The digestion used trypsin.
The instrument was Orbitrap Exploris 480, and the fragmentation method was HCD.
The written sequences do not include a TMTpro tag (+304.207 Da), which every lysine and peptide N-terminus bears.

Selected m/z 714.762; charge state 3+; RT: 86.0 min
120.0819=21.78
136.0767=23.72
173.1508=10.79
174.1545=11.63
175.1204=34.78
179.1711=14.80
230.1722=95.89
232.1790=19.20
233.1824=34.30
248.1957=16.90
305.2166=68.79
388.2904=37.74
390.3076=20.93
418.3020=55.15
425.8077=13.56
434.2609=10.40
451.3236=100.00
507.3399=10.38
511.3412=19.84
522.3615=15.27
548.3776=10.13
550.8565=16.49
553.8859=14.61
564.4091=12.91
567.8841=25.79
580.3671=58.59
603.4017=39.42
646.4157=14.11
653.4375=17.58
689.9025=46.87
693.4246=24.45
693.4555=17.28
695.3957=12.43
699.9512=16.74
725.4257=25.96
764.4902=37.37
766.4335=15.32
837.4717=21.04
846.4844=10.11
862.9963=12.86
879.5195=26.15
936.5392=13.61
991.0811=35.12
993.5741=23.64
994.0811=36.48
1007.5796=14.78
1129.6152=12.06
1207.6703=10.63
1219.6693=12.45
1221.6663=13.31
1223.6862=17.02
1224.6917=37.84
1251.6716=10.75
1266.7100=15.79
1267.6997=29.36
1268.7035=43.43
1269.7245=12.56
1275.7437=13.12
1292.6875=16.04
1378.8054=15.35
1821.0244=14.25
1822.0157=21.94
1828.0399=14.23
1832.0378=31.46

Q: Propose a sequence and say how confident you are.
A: IKYSYDALEK (confidence 0.99)

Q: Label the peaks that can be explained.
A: 136.0767 immonium Y | 305.2166 cleaved tag | 390.3076 a1 | 418.3020 b1 | 425.8077 b2 2+ | 451.3236 y1 | 507.3399 b3 2+ | 550.8565 b4 2+ | 580.3671 y2 | 689.9025 b6 2+ | 693.4555 y3 | 725.4257 b7 2+ | 764.4902 y4 | 846.4844 b9 2+ | 862.9963 y9 2+ | 879.5195 y5 | 1129.6152 y7 | 1292.6875 y8 | 1378.8054 b6

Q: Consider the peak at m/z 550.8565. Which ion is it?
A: m/z 550.8565 represents b4 2+, namely the first 4 residues (IKYS), charge 2+.

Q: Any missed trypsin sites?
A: Yes, 1; the enzyme did not cut after K2.